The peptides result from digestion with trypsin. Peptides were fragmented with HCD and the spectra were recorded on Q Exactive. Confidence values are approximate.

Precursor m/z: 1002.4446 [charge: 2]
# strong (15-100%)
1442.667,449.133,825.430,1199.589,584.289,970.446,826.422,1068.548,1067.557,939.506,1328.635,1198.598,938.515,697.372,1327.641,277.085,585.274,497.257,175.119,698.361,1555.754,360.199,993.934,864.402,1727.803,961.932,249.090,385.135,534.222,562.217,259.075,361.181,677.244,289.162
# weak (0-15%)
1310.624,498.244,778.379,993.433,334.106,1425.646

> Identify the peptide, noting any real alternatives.
1. M[Oxidation]EGDLN[Deamidated]EMEIQLSHANR, 99%

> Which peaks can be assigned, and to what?
y1 175.12, a2 249.09, b2-H2O 259.08, b2 277.09, y2 289.16, b3 334.11, y3 360.20, b4-CH4SO 385.14, b4 449.13, y4 497.26, a5 534.22, b5 562.22, y5 584.29, b6 677.24, y6 697.37, y13^2 778.38, y7 825.43, y15^2 864.40, y8 938.52, p-CH4SO^2 970.45, p-H2O^2 993.43, p-NH3^2 993.93, y9 1067.56, y10 1198.60, y11-NH3 1310.62, y11 1327.64, y11 isotope 1328.64, y12-NH3 1425.65, y12 1442.67, y13 1555.75, y15 1727.80

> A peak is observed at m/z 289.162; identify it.
m/z 289.162 is y2: the last 2 residues (NR), charge 1+.

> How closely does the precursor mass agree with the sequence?
Referenced to the computed m/z of 1002.4435, the error is +1.1 ppm.

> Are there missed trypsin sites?
No, none.